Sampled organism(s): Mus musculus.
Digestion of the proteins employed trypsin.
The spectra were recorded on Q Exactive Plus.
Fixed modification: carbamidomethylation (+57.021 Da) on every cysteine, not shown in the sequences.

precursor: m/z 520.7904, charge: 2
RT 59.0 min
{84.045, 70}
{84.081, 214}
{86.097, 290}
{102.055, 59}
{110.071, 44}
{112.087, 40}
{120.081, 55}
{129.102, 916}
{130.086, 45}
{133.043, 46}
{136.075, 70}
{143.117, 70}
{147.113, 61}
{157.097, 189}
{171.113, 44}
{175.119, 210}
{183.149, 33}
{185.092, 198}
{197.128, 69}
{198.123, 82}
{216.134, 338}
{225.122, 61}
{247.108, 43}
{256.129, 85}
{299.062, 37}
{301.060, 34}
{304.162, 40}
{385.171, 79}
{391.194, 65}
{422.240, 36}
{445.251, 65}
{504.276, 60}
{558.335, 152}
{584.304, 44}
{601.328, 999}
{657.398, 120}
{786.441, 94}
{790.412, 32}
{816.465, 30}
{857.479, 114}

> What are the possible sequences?
1) (pyro)-QLSKPLSER (0.99)

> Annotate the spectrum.
175.119 (y1 +R), 304.162 (y2 +E), 391.194 (y3 +S), 504.276 (y4 +L), 601.328 (y5 +P), 816.465 (y7 +SK), 225.122 (b2 +(pyro)-QL), 584.304 (y5-NH3), 422.240 (b4-H2O), 84.045 (a1), 197.128 (a2), 84.081 (imm K-NH3), 86.097 (imm L/I), 102.055 (imm E), 112.087 (imm R-NH3)

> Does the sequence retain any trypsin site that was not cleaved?
No missed cleavages.

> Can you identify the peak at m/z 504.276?
m/z 504.276 is assigned as y4, that is, the last 4 residues (LSER), charge 1+.